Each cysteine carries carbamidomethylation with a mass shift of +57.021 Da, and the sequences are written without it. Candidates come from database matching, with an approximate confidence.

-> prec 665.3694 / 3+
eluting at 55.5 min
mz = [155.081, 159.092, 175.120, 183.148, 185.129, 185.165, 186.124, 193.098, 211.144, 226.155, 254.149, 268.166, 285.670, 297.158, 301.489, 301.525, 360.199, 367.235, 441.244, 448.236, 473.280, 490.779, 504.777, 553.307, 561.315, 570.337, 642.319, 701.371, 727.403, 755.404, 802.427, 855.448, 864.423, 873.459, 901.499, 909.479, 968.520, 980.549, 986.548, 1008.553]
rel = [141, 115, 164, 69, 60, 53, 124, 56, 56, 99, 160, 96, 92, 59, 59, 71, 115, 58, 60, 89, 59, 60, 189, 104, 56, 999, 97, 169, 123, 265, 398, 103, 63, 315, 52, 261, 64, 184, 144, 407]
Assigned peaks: y1+ 175.120, y4+ 360.199, y5+ 473.280, y6+ 570.337, y6++ 285.670, y7+ 701.371, y8+ 802.427, y9+ 873.459, y10+ 986.548, b5+ 642.319, b6+ 755.404, b8+ 909.479, b9+ 1008.553, b9++ 504.777, b10++ 561.315, y6-NH3+ 553.307, y9-H2O+ 855.448, y10-H2O+ 968.520, b18-H2O++ 901.499, a9+ 980.549, internal-PG 155.081, internal-LP-CO 183.148, internal-LA 185.129, internal-LP 211.144, internal-PGV 254.149, internal-LPG 268.166, internal-LPGV 367.235
Best candidate: LDREQLPGVLATMPLGGAR (confidence 99%)
Chemical formula: C86H148N26O26S | Calculated monoisotopic mass: 1993.0779 Da | Intensity explained: 83% | Bond coverage: 11 of 18 | Measured neutral mass: 1993.086 Da | Residues the ladder does not order: L1-Q5, P7-G8, G16-A18

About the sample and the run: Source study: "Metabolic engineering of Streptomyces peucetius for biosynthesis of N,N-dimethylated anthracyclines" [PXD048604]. Origin (species): Streptomyces peucetius subsp. caesius. Peptides were generated by digestion with trypsin. Acquired on Q Exactive HF with HCD.